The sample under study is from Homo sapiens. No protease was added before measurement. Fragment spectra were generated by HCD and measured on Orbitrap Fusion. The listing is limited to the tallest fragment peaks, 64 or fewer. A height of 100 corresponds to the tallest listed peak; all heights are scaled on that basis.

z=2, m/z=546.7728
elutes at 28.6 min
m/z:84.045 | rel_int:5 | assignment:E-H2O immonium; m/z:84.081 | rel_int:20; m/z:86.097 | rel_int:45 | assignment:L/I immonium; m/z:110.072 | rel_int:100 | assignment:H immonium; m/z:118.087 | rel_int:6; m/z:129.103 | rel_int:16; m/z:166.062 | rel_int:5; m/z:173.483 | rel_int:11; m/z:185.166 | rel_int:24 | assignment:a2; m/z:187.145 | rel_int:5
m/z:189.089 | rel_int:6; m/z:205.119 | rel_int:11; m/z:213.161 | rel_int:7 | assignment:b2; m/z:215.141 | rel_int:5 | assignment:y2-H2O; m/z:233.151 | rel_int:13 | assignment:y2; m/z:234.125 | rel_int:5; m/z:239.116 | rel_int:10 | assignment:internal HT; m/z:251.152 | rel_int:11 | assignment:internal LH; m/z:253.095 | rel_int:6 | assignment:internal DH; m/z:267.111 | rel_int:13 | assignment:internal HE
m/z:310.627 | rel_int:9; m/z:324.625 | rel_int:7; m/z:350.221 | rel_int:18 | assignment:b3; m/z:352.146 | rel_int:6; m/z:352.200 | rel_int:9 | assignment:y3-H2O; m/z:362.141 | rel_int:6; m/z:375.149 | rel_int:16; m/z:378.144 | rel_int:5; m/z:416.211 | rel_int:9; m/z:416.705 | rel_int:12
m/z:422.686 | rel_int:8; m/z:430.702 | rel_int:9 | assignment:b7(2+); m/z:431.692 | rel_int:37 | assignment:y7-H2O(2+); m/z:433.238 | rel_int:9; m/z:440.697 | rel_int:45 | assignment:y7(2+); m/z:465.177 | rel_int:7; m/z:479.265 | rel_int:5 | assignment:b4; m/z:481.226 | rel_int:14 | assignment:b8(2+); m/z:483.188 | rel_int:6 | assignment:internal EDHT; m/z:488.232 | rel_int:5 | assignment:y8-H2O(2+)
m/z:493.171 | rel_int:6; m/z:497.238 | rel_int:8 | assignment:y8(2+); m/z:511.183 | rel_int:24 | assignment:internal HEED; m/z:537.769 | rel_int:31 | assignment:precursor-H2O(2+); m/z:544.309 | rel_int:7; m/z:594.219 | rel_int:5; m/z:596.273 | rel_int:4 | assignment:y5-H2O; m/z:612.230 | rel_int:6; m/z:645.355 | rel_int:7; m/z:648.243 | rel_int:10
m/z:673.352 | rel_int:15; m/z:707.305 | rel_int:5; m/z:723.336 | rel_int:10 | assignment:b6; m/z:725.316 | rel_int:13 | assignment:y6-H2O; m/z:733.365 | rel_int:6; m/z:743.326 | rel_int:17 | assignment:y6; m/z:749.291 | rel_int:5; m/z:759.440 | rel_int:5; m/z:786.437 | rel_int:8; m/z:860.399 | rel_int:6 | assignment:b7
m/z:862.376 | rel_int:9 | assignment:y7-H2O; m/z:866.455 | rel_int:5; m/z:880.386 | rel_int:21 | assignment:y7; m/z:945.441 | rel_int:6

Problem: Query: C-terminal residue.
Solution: It is leucine or isoleucine (L/I).

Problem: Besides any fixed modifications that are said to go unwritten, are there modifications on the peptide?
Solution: No, there is none to report.

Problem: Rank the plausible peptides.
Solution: VLHEEDHTL (0.99)